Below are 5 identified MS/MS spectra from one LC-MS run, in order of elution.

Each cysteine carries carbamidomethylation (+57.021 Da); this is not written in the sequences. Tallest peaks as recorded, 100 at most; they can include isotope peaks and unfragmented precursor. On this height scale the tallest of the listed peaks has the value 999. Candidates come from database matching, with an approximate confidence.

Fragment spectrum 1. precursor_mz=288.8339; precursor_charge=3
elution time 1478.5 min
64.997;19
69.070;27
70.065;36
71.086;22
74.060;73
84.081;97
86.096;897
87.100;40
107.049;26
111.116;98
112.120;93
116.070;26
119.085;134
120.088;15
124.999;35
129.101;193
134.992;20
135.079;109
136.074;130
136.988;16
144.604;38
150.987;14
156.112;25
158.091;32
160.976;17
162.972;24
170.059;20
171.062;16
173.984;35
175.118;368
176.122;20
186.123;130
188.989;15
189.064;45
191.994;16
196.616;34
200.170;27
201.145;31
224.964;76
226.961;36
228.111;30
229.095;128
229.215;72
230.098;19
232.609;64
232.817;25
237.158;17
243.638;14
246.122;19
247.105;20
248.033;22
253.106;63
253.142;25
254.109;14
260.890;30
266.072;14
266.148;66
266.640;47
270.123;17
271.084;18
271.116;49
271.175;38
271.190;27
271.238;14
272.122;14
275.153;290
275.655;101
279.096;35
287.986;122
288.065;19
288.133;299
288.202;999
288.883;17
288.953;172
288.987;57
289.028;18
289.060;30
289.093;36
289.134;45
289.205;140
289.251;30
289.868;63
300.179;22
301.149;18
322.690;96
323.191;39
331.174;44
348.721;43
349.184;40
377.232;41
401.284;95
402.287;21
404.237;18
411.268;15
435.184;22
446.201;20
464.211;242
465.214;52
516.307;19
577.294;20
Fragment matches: 175.118 (y1 +R) | 144.604 (y2^2 +L) | 401.284 (y3 +L) | 201.145 (y3^2) | 516.307 (y4 +D) | 404.237 (y6^2 +KY) | 186.123 (b2 +GK) | 349.184 (b3 +Y) | 464.211 (b4 +D) | 232.609 (b4^2) | 577.294 (b5 +L) | 158.091 (y1-NH3) | 271.175 (y2-NH3) | 331.174 (b3-H2O) | 446.201 (b4-H2O) | 279.096 (YD internal) | 84.081 (immonium K-NH3) | 86.096 (immonium L/I) | 136.074 (immonium Y) | 87.100 (immonium L/I isotope) | 176.122 (y1 isotope) | 402.287 (y3 isotope) | 465.214 (b4 isotope)
Putative peptide: GKYDLLR
Certainty: near certain

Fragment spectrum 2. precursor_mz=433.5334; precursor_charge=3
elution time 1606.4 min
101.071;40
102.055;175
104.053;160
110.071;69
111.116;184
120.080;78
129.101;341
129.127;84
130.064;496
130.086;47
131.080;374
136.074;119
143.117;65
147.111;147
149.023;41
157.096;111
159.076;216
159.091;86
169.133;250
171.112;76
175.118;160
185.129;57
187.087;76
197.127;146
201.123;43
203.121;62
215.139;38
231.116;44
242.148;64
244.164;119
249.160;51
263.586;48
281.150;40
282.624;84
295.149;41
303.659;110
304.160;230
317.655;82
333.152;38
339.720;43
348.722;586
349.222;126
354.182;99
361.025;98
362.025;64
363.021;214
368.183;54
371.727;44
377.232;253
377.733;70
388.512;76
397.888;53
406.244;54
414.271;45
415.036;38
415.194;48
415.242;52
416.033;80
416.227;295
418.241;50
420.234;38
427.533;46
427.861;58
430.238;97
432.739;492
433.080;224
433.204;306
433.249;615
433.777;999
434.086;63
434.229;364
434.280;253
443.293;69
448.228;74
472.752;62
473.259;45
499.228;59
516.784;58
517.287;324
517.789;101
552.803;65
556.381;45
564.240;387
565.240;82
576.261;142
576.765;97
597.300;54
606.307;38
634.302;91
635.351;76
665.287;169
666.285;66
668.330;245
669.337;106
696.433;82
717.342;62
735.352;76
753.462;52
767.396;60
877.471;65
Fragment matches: 175.118 (y1 +R) | 304.160 (y2 +E) | 564.240 (y4 +ME) | 282.624 (y4^2) | 665.287 (y5 +T) | 333.152 (y5^2) | 448.228 (b5) | 634.302 (b6 +W) | 317.655 (b6^2) | 735.352 (b7 +T) | 368.183 (b7^2) | 415.194 (y3-H2O) | 717.342 (b7-H2O) | 420.234 (a5) | 606.307 (a6) | 427.533 (parent-H2O^3) | 427.861 (parent-NH3^3) | 102.055 (immonium E) | 104.053 (immonium M) | 110.071 (immonium H) | 159.091 (immonium W) | 565.240 (y4 isotope) | 666.285 (y5 isotope)
Putative peptide: GPHGVWTMEER
Certainty: near certain

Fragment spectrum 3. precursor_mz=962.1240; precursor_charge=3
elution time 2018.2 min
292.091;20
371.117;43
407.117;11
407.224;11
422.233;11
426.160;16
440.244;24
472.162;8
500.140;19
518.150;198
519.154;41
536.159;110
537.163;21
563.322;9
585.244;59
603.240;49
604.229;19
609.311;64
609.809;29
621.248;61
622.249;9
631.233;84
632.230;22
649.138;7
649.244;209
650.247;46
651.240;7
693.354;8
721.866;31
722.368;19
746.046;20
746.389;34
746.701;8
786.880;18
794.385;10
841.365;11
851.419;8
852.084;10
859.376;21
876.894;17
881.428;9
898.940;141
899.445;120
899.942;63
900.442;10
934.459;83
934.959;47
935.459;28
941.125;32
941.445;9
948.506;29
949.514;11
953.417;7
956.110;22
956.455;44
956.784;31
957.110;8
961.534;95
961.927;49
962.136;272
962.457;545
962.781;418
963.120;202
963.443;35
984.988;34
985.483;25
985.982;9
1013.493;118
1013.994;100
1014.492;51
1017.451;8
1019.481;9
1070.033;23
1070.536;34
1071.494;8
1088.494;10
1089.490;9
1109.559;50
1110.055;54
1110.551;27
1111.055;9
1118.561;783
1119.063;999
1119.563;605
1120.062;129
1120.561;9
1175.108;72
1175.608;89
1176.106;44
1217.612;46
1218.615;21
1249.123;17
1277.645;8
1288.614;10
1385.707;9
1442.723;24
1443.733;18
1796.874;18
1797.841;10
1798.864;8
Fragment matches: 407.224 (y3 +PYK) | 563.322 (y4 +R) | 1217.612 (y11) | 609.311 (y11^2) | 1385.707 (y13 +PA) | 693.354 (y13^2) | 1442.723 (y14 +G) | 721.866 (y14^2) | 1796.874 (y18) | 898.940 (y18^2) | 934.459 (y19^2 +A) | 984.988 (y20^2 +T) | 1013.493 (y21^2 +G) | 1070.033 (y22^2 +L) | 1118.561 (y23^2 +P) | 1175.108 (y24^2 +I) | 536.159 (b5) | 649.244 (b6 +I) | 859.376 (b8 +PL) | 1017.451 (b10 +GT) | 1109.559 (y23-H2O^2) | 371.117 (b4-H2O) | 472.162 (b5-CH4SO) | 518.150 (b5-H2O) | 585.244 (b6-CH4SO) | 631.233 (b6-H2O) | 841.365 (b8-H2O) | 621.248 (a6) | 956.110 (parent-H2O^3) | 956.455 (parent-NH3^3) | 292.091 (SGM(+15.99) internal) | 407.117 (DSGM(+15.99) internal) | 440.244 (PLGTA internal) | 519.154 (b5-H2O isotope) | 537.163 (b5 isotope) | 609.809 (y11^2 isotope) | 622.249 (a6 isotope) | 650.247 (b6 isotope) | 722.368 (y14^2 isotope) | 899.445 (y18^2 isotope) | 899.942 (y18^2 2nd isotope) | 900.442 (y18^2 3rd isotope) | 934.959 (y19^2 isotope) | 935.459 (y19^2 2nd isotope) | 956.784 (parent-NH3^3 isotope) | 957.110 (parent-NH3^3 2nd isotope) | 985.483 (y20^2 isotope) | 985.982 (y20^2 2nd isotope) | 1013.994 (y21^2 isotope) | 1014.492 (y21^2 2nd isotope) | 1070.536 (y22^2 isotope) | 1110.055 (y23-H2O^2 isotope) | 1110.551 (y23-H2O^2 2nd isotope) | 1111.055 (y23-H2O^2 3rd isotope) | 1119.063 (y23^2 isotope) | 1119.563 (y23^2 2nd isotope) | 1120.062 (y23^2 3rd isotope) | 1175.608 (y24^2 isotope) | 1176.106 (y24^2 2nd isotope) | 1218.615 (y11 isotope) | 1443.733 (y14 isotope)
Putative peptide: EDSGM(+15.99)IPLGTAPGAEGPAPGDSQAVRPYK
Certainty: very likely

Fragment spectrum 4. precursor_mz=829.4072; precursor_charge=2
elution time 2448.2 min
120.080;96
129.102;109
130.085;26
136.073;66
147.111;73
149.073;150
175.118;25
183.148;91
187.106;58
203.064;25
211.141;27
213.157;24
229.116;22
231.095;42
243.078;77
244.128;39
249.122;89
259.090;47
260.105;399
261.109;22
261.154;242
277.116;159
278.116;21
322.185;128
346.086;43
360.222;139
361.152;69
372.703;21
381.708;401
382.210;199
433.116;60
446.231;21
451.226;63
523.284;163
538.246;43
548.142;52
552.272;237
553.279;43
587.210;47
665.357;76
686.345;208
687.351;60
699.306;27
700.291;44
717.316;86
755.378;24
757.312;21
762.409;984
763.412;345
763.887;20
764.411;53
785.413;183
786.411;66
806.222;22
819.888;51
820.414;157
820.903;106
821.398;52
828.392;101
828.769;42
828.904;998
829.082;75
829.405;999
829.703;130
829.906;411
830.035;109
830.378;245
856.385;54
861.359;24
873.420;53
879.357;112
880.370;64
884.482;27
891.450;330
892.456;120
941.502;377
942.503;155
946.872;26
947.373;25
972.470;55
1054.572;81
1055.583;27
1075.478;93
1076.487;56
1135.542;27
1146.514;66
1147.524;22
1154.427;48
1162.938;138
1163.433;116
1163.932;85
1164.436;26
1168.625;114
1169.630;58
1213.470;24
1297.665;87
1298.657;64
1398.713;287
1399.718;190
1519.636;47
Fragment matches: 147.111 (y1 +K) | 261.154 (y2 +N) | 360.222 (y3 +V) | 523.284 (y4 +Y) | 686.345 (y5 +Y) | 785.413 (y6 +V) | 884.482 (y7 +V) | 941.502 (y8 +G) | 1054.572 (y9 +L) | 1168.625 (y10 +N) | 1297.665 (y11 +E) | 1398.713 (y12 +T) | 763.887 (y13^2 +Q) | 260.105 (b2 +MQ) | 361.152 (b3 +T) | 717.316 (b6 +ENL) | 972.470 (b9 +GVV) | 1135.542 (b10 +Y) | 129.102 (y1-H2O) | 130.085 (y1-NH3) | 244.128 (y2-NH3) | 755.378 (y13-NH3^2) | 243.078 (b2-NH3) | 587.210 (b5-NH3) | 699.306 (b6-H2O) | 700.291 (b6-NH3) | 757.312 (b7-NH3) | 856.385 (b8-NH3) | 820.414 (parent-H2O^2) | 820.903 (parent-NH3^2) | 829.405 (parent^2) | 231.095 (TE internal) | 136.073 (immonium Y) | 261.109 (b2 isotope) | 687.351 (y5 isotope) | 786.411 (y6 isotope) | 821.398 (parent-NH3^2 isotope) | 829.906 (parent^2 isotope) | 942.503 (y8 isotope) | 1055.583 (y9 isotope) | 1169.630 (y10 isotope) | 1399.718 (y12 isotope)
Putative peptide: MQTENLGVVYYVNK
Certainty: near certain

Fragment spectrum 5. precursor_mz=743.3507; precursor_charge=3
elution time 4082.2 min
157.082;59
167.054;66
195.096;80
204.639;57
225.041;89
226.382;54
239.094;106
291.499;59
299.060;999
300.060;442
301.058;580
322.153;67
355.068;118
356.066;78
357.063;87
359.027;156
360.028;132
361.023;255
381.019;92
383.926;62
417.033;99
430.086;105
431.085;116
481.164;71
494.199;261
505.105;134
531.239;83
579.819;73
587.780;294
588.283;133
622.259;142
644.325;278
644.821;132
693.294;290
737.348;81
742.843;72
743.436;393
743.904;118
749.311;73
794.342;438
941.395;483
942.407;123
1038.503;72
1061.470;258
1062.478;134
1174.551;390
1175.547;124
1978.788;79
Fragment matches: 322.153 (y2 +M(+15.99)R) | 494.199 (y4 +GD) | 622.259 (y5 +Q) | 693.294 (y6 +A) | 794.342 (y7 +T) | 1061.470 (b10) | 1174.551 (b11 +I) | 737.348 (parent-H2O^3) | 1062.478 (b10 isotope) | 1175.547 (b11 isotope)
Putative peptide: VPYTDDGLEAIIFTAQGDM(+15.99)R
Certainty: very likely

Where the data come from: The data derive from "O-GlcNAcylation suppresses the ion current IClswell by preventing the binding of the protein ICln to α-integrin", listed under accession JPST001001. Sample from Homo sapiens. The enzyme used for digestion was trypsin. Instrument: Q Exactive.